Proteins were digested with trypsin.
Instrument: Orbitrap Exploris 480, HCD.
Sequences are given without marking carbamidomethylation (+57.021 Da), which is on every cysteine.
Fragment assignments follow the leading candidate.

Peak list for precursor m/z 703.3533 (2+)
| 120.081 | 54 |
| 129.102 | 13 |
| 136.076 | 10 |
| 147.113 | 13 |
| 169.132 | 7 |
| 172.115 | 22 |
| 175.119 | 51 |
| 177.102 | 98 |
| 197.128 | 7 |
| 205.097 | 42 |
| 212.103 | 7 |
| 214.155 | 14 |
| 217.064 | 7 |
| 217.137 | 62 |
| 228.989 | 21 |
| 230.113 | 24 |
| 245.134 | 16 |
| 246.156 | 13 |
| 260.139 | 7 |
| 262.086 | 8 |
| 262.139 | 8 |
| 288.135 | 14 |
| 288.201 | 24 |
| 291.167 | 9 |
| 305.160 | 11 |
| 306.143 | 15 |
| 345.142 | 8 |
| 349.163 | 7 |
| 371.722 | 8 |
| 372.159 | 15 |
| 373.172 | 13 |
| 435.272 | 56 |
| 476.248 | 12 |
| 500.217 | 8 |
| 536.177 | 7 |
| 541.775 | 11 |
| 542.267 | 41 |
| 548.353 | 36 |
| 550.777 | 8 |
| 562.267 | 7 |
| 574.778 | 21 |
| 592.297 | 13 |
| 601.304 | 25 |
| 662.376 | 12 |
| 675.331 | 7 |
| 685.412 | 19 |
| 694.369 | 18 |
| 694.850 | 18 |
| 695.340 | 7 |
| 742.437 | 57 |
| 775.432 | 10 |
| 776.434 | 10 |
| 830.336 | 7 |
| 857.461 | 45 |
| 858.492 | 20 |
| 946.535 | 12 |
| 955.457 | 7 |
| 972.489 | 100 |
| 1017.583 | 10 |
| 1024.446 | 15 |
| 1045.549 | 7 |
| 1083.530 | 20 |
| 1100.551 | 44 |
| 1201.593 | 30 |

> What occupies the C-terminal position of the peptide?
Arginine, written R.

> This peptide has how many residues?
12 amino acid residues.

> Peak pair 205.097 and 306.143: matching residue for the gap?
The difference is 101.046, which corresponds to threonine (T), residue mass 101.048.

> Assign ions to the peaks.
y1+ 175.119; y2+ 288.201; y3+ 435.272; y4+ 548.353; y5+ 685.412; y6+ 742.437; y6++ 371.722; y7+ 857.461; y8+ 972.489; y9+ 1100.551; y9++ 550.777; y10+ 1201.593; y10++ 601.304; b2+ 205.097; b3+ 306.143; y8-NH3+ 955.457; y9-NH3+ 1083.530; y9-H2O++ 541.775; y9-NH3++ 542.267; y10-H2O++ 592.297; b3-H2O+ 288.135; a2+ 177.102; int TQ-H2O 212.103; int TQ 230.113; int TQD 345.142; imm. F 120.081

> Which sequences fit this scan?
GFTQDDGHIFLR 0.90

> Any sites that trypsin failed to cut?
There are none.

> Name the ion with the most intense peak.
Assignment for m/z 972.489: y8+, i.e. the last 8 residues (DDGHIFLR), charge 1+.

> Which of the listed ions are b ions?
b2 and b3.